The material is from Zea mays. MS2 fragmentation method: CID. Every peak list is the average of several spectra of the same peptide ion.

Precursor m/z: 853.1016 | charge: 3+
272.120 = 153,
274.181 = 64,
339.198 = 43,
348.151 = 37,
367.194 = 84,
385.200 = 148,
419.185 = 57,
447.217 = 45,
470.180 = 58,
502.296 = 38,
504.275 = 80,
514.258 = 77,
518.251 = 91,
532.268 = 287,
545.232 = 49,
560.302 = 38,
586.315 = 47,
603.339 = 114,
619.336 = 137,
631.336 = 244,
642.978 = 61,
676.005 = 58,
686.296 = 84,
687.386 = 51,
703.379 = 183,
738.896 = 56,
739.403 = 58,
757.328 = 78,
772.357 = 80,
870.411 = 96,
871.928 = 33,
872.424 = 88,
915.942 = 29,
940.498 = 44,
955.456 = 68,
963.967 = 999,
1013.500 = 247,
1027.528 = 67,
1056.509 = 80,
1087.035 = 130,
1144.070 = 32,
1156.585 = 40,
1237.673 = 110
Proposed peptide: EAALFVPSGTMANLVSVLAHC[Carbamidomethyl]DVR, fairly confident, 90%
Mods: carbamidomethylation on C21; Formula: C111H181N31O34S2; Intensity explained: 65%; Cleavages seen: 10 of 23; Stretches of unproven order: E1-A3, P7-S8, G9-V15, S16-V17, H20-D22, V23-R24
Identified fragments: b3+ (272.12), y2+ (274.18), b4-H2O+ (367.19), b4+ (385.20), a5+ (504.28), b5-H2O+ (514.26), b5+ (532.27), int. PSGTMA (545.23), a6+ (603.34), b6+ (631.34), y5+ (686.30), y6+ (757.33), y7+ (870.41), y16++ (871.93), y18++ (963.97), y19++ (1013.50), y9+ (1056.51), y20++ (1087.04)